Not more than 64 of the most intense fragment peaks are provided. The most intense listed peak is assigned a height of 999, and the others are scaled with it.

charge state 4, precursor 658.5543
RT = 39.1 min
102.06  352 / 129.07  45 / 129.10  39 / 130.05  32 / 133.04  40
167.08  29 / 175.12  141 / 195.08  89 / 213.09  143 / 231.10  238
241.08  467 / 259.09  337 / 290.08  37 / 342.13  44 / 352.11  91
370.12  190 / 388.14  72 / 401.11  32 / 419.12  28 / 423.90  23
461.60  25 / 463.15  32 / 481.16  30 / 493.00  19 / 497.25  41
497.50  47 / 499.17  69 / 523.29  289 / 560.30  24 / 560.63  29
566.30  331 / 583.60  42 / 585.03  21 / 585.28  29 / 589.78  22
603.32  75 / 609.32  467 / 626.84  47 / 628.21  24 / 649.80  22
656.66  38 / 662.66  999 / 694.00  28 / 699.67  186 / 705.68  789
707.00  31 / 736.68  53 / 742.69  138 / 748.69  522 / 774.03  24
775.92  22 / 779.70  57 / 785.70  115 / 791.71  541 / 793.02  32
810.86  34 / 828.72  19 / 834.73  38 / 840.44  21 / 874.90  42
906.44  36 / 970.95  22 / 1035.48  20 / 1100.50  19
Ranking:
- EEEEEC(cam)EEGQIPRPRPQHPER	0.99
PTMs: carbamidomethylation on C6
Chemical formula: C107H167N35O41S
Calculated monoisotopic mass: 2630.1779 Da
Share of listed intensity explained: 77%
Cleavages seen: 11 of 20
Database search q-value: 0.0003
Peptide ends: one end was not made by the enzyme
Residues whose order the peaks leave open: G9-Q10, P12-E20
Ion assignments: 662.66 -> y16^3, 705.68 -> y17^3, 791.71 -> y19^3, 748.69 -> y18^3, 609.32 -> y15^3, 241.08 -> b2-H2O, 102.06 -> a1, 259.09 -> b2, 566.30 -> y14^3, 523.29 -> y13^3, 231.10 -> a2, 370.12 -> b3-H2O, 175.12 -> y1, 388.14 -> b3, 499.17 -> b4-H2O, 626.84 -> y10-NH3^2, 133.04 -> imm C(cam), 834.73 -> y20^3, 290.08 -> internal EC(cam), 401.11 -> internal EEC(cam)-H2O, 419.12 -> internal EEC(cam), 461.60 -> y11^3, 628.21 -> b5-H2O, 423.90 -> y10^3, 775.92 -> y13-NH3^2, 840.44 -> y14-NH3^2

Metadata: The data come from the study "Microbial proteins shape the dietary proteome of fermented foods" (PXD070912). Conditions of this sample: material: tempeh; extract: SDS lysate, S-Trap tryptic peptides. The protease used was trypsin. Acquisition details: instrument Orbitrap Exploris 480, fragmentation HCD.